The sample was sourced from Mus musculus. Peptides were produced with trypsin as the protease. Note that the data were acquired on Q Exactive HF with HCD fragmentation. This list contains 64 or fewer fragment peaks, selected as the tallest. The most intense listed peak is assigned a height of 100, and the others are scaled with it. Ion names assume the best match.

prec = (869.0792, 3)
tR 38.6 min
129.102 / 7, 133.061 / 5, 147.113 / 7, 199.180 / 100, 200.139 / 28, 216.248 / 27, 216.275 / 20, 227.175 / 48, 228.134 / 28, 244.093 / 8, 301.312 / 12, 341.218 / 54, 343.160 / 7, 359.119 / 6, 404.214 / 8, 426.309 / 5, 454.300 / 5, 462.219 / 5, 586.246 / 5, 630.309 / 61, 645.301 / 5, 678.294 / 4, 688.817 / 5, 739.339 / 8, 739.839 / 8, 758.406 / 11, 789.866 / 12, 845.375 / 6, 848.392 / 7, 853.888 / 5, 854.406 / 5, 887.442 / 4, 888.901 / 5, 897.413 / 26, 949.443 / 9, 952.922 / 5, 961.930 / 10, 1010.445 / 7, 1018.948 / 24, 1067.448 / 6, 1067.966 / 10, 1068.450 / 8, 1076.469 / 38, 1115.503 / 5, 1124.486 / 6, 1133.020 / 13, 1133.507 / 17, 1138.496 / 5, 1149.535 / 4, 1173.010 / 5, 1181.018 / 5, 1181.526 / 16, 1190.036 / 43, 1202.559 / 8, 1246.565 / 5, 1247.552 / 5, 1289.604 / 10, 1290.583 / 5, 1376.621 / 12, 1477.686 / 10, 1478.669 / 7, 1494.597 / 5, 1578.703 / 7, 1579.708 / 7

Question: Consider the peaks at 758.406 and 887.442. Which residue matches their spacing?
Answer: A difference of 129.036 is observed; it matches glutamate (E), residue mass 129.043.

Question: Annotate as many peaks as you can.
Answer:
mz,ion
147.113,y1 +K
404.214,y3 +QE
630.309,y5 +PE
758.406,y6 +K
887.442,y7 +E
1202.559,y10 +SNN
1289.604,y11 +S
645.301,y11^2+
1376.621,y12 +S
688.817,y12^2+
1477.686,y13 +T
739.339,y13^2+
1578.703,y14 +T
789.866,y14^2+
853.888,y15^2+ +Q
897.413,y16^2+ +S
961.930,y17^2+ +E
1018.948,y18^2+ +N
1076.469,y19^2+ +D
1133.020,y20^2+ +L
1190.036,y21^2+ +N
1246.565,y22^2+ +I
227.175,b2 +II
341.218,b3 +N
454.300,b4 +L
129.102,y1-H2O
845.375,y15-NH3^2+
888.901,y16-NH3^2+
952.922,y17-H2O^2+
1010.445,y18-NH3^2+
1067.448,y19-H2O^2+
1067.966,y19-NH3^2+
1124.486,y20-NH3^2+
1181.018,y21-H2O^2+
1181.526,y21-NH3^2+
199.180,a2
426.309,a4
200.139,int IN-CO
228.134,int IN
244.093,int NE
343.160,int NLD
359.119,int DNE
739.839,y13^2+ M+1
1579.708,y14 M+1

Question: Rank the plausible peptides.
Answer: IINLDNESQTTSSSNNEKPEQEK - 0.99

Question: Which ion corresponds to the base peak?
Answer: The signal at m/z 199.180 corresponds to a2, namely the first 2 residues (II), charge 1+, minus CO.

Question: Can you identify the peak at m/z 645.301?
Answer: The ion y11^2+ accounts for m/z 645.301: the last 11 residues (SSNNEKPEQEK), charge 2+.

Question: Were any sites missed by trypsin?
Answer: Count: 0.